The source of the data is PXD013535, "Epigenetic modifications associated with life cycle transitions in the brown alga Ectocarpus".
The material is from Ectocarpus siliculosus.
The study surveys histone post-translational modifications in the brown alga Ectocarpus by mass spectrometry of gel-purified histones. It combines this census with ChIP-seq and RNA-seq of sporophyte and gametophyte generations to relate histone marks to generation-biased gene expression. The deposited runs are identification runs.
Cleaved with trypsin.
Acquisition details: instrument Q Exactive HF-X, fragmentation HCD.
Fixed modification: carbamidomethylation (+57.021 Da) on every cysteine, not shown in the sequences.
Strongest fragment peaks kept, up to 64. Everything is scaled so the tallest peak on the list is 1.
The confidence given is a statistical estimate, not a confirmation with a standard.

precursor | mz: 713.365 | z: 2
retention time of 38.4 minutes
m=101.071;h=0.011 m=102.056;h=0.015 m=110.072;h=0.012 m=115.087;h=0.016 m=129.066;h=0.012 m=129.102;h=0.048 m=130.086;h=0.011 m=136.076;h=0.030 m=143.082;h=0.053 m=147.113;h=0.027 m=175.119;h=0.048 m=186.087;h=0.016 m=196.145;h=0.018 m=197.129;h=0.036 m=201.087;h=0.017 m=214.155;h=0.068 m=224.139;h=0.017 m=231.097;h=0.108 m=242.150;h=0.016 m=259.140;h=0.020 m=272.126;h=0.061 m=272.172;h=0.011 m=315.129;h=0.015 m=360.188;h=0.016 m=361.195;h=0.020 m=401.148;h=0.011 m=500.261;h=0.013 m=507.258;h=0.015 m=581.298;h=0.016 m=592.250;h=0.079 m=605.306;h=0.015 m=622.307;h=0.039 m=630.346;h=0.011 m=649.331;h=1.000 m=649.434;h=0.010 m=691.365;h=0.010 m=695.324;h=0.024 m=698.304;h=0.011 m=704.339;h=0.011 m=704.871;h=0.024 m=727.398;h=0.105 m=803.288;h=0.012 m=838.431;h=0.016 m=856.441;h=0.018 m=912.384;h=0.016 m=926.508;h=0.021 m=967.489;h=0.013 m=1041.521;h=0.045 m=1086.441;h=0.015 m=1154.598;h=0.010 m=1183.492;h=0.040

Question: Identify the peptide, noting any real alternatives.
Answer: AAELGQEPPESAVK
Confidence: 99%

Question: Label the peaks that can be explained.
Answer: y7 727.398 | b3 272.126 | b2 143.082 | y1-H2O 129.102 | y10 1041.521 | y1 147.113 | y8 856.441 | a2 115.087 | y8-H2O 838.431 | imm. E 102.056 | imm. Q 101.071 | y6 630.346 | y1-NH3 130.086 | y11 1154.598

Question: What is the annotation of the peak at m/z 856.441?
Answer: The m/z 856.441 peak is y8, meaning the last 8 residues (EPPESAVK), charge 1+.

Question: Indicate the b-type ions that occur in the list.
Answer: b2 and b3.